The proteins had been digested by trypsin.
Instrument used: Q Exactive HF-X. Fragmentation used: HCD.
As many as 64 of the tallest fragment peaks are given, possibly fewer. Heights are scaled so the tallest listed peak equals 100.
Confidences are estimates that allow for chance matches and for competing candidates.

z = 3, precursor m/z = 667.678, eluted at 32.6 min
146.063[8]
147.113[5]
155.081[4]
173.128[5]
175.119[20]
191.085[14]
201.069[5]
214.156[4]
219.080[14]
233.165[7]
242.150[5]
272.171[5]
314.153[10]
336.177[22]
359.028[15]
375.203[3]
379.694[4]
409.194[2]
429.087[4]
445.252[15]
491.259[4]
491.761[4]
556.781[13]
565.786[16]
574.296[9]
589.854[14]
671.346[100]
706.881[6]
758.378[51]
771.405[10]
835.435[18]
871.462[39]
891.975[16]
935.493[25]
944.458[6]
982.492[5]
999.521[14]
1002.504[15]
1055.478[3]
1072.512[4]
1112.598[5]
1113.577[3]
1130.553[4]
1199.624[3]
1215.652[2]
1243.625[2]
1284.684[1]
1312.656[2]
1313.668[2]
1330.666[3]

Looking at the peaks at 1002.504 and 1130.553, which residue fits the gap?
Observed 128.049, residue mass 128.059, matched to glutamine (Q).

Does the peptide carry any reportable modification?
Modifications to report: none.

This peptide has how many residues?
The peptide is 17 residues long.

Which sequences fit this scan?
MSLQEREKQLSPEAQAR - 99%

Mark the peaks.
175.119 y1 +R; 445.252 y4 +AQA; 574.296 y5 +E; 671.346 y6 +P; 336.177 y6++; 758.378 y7 +S; 379.694 y7++; 871.462 y8 +L; 999.521 y9 +Q; 706.881 y12++ +REK; 771.405 y13++ +E; 835.435 y14++ +Q; 891.975 y15++ +L; 935.493 y16++ +S; 219.080 b2 +MS; 1002.504 b8; 1130.553 b9 +Q; 565.786 b9++; 1330.666 b11 +LS; 982.492 y9-NH3; 491.259 y9-H2O++; 201.069 b2-H2O; 314.153 b3-H2O; 556.781 b9-H2O++; 1312.656 b11-H2O; 191.085 a2; 214.156 int(LQ-CO); 242.150 int(LQ); 491.761 y9-H2O++ iso1; 1313.668 b11-H2O iso1

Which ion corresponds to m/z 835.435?
m/z 835.435 is identified as y14++, representing the last 14 residues (QEREKQLSPEAQAR), charge 2+.

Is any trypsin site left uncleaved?
Uncut after R6 and K8; total 2.

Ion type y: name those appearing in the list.
y1, y4, y5, y6, y7, y8, y9, y12, y13, y14, y15 and y16.